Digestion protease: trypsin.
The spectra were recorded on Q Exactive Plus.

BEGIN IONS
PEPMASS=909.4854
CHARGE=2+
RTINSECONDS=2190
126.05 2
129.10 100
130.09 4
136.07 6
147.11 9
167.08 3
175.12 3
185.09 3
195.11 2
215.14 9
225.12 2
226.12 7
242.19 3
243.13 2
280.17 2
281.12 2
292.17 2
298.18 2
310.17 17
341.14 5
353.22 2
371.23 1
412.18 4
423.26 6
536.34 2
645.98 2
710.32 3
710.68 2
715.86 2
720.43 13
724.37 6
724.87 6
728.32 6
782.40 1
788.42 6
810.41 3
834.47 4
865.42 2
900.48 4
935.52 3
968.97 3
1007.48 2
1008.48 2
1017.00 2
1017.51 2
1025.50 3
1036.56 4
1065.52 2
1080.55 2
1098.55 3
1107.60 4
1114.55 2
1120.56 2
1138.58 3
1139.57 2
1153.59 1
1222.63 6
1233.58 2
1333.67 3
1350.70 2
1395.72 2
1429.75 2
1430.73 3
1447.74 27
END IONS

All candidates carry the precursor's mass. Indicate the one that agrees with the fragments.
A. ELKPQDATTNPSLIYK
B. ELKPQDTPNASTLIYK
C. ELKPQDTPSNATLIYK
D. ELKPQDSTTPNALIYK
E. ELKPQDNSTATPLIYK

The answer is A. Number of matched b and y ions: 19 for A, 13 for B, 13 for C, 13 for D and 13 for E.

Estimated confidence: very high, 99%
Explained peaks:
129.10,y1-H2O
1447.74,y13
310.17,y2
720.43,y6
147.11,y1
215.14,a2
226.12,int PQ
788.42,y14²⁺
1222.63,y11
724.87,y13²⁺ iso1
724.37,y13²⁺
423.26,y3
136.07,immonium Y
341.14,int PQD
1107.60,y10
1036.56,y9
900.48,precursor-H2O²⁺
130.09,y1-NH3
834.47,y7
1333.67,y12-NH3
935.52,y8
185.09,int PS
242.19,int LK
1430.73,y13-NH3
167.08,int PS-H2O
1098.55,b10
1080.55,b10-H2O
1429.75,y13-H2O
1350.70,y12
280.17,int PSL-H2O
298.18,int PSL
243.13,b2
715.86,y13-NH3²⁺
225.12,b2-H2O
865.42,b8-H2O
292.17,y2-H2O
1395.72,b13
353.22,b3-H2O
536.34,y4
371.23,b3
782.40,b7